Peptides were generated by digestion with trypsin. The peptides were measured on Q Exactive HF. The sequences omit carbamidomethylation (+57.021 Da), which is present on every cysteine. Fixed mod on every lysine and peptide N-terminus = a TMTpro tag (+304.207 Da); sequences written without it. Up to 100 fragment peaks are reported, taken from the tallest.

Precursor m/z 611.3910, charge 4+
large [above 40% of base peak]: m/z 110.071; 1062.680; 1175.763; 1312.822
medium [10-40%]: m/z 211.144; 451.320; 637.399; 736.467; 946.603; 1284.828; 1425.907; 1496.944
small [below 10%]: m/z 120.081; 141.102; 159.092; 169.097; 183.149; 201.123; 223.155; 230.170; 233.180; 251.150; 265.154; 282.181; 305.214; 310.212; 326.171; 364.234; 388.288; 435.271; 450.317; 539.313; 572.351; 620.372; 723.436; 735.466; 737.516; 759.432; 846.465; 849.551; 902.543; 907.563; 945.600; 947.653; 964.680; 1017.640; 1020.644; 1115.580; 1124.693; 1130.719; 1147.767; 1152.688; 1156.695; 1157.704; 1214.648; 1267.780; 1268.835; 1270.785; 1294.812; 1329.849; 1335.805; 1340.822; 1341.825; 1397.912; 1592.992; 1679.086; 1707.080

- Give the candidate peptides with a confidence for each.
  KPLDLHLAPLVWK - almost certain

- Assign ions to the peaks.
  1175.763 [b5], 1062.680 [b4], 1312.822 [b6], 110.071 [H immonium], 637.399 [y2], 1284.828 [a6], 1496.944 [b8], 451.320 [y1], 946.603 [y5], 1425.907 [b7], 736.467 [y3], 211.144 [internal PL], 183.149 [internal PL-CO], 737.516 [b1], 1017.640 [y6], 1397.912 [a7], 849.551 [y4], 310.212 [internal PLV], 159.092 [W immonium], 251.150 [internal LH], 1147.767 [a5], 620.372 [y2-NH3], 305.214 [whole tag], 1130.719 [y7], 364.234 [internal LHL], 282.181 [internal LAP], 223.155 [internal LH-CO], 1294.812 [b6-H2O], 947.653 [b3], 169.097 [internal AP], 1679.086 [a10], 1707.080 [b10], 326.171 [internal PLD], 435.271 [internal LHLA], 1267.780 [y8], 141.102 [internal AP-CO]

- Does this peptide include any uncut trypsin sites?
  None.